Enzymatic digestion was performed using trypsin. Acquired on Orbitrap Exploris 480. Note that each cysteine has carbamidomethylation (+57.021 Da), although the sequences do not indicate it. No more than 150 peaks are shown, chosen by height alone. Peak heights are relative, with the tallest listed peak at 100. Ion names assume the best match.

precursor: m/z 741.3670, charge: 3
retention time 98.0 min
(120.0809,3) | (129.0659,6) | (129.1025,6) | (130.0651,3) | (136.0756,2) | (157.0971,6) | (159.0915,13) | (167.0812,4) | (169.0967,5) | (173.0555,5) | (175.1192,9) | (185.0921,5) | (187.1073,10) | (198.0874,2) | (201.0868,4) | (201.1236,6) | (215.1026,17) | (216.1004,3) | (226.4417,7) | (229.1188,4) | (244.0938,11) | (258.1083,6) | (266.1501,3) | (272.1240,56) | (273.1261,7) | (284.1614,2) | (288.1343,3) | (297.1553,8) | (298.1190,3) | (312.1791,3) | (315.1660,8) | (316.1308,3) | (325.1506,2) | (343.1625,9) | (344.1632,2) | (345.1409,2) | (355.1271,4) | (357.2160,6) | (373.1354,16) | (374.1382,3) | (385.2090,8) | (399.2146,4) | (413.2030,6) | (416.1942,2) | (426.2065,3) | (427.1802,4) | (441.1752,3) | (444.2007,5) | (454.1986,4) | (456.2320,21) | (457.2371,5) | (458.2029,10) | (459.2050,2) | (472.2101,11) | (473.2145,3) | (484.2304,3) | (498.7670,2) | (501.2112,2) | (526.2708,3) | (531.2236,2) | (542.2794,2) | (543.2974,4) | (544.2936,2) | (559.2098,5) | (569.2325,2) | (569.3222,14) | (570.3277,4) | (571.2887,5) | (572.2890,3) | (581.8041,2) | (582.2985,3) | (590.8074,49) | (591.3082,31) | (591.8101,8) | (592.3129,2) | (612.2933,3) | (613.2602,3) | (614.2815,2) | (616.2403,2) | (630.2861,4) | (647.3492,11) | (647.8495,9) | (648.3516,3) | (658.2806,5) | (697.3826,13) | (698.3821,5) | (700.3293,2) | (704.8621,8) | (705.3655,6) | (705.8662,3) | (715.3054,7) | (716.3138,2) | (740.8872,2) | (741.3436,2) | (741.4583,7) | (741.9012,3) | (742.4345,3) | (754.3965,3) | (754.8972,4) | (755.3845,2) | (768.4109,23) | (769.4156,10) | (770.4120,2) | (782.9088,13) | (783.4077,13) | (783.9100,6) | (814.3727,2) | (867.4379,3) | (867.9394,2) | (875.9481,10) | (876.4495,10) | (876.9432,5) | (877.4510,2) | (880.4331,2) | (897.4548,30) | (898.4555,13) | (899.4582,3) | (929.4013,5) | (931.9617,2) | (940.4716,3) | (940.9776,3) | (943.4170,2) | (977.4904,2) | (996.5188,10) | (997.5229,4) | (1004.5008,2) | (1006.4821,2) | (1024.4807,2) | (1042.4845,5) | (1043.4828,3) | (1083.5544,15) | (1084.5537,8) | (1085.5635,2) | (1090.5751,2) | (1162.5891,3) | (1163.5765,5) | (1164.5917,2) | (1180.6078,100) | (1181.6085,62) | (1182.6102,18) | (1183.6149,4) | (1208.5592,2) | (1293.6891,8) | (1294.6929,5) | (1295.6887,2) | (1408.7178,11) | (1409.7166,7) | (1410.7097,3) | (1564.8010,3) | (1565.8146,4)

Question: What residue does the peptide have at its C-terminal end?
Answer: Arginine, symbol R.

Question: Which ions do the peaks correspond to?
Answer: 175.12 y1, 312.18 y2, 399.21 y3, 456.23 y4, 768.41 y7, 897.45 y8, 996.52 y9, 498.77 y9 2+, 1083.55 y10, 542.28 y10 2+, 1180.61 y11, 590.81 y11 2+, 1293.69 y12, 647.35 y12 2+, 1408.72 y13, 704.86 y13 2+, 754.40 y14 2+, 1564.80 y15, 782.91 y15 2+, 875.95 y16 2+, 940.47 y17 2+, 1004.50 y19 2+, 215.10 b2, 272.12 b3, 343.16 b4, 658.28 b6, 715.31 b7, 814.37 b8, 929.40 b9, 1042.48 b10, 1024.48 b20 2+, 880.43 y8-NH3, 1162.59 y11-H2O, 1163.58 y11-NH3, 581.80 y11-H2O 2+, 582.30 y11-NH3 2+, 867.44 y16-NH3 2+, 931.96 y17-NH3 2+, 325.15 b4-H2O, 454.20 b5-H2O, 1208.56 b12-H2O, 187.11 a2, 315.17 a4, 630.29 a6, 129.07 int GA, 129.10 int GV-CO, 157.10 int GV, 167.08 int PS-H2O, 173.06 int DG, 185.09 int PS, 201.09 int AE, 201.12 int DL-CO, 229.12 int DL, 244.09 int DGA, 258.11 int GAE, 266.15 int PSV-H2O, 284.16 int PSV, 288.13 int EW-CO, 298.12 int EW-H2O, 316.13 int EW, 373.14 int DGAE, 385.21 int GVDL, 413.20 int DLPS, 458.20 int WGVD, 159.09 W immonium, 273.13 b3 M+1, 344.16 b4 M+1, 374.14 int DGAE M+1, 457.24 y4 M+1, 459.21 int WGVD M+1, 591.31 y11 2+ M+1, 591.81 y11 2+ M+2, 592.31 y11 2+ M+3, 647.85 y12 2+ M+1, 648.35 y12 2+ M+2, 705.37 y13 2+ M+1, 705.87 y13 2+ M+2, 716.31 b7 M+1, 754.90 y14 2+ M+1, 769.42 y7 M+1, 770.41 y7 M+2, 783.41 y15 2+ M+1, 783.91 y15 2+ M+2, 867.94 y16-NH3 2+ M+1, 876.45 y16 2+ M+1, 876.94 y16 2+ M+2, 877.45 y16 2+ M+3, 898.46 y8 M+1, 899.46 y8 M+2, 940.98 y17 2+ M+1, 997.52 y9 M+1, 1043.48 b10 M+1, 1084.55 y10 M+1, 1085.56 y10 M+2, 1181.61 y11 M+1, 1182.61 y11 M+2, 1183.61 y11 M+3, 1294.69 y12 M+1, 1295.69 y12 M+2, 1409.72 y13 M+1, 1410.71 y13 M+2, 1565.81 y15 M+1

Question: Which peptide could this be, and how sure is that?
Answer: VDGAEWGVDLPSVEAQLGSHR
Posterior probability: 0.99
Other possibilities: none in contention

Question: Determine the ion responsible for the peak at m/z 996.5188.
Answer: m/z 996.5188 is identified as y9, representing the last 9 residues (VEAQLGSHR), charge 1+.

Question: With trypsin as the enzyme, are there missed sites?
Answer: None present.

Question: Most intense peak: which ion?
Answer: The ion at m/z 1180.6078 is y11, corresponding to the last 11 residues (PSVEAQLGSHR), charge 1+.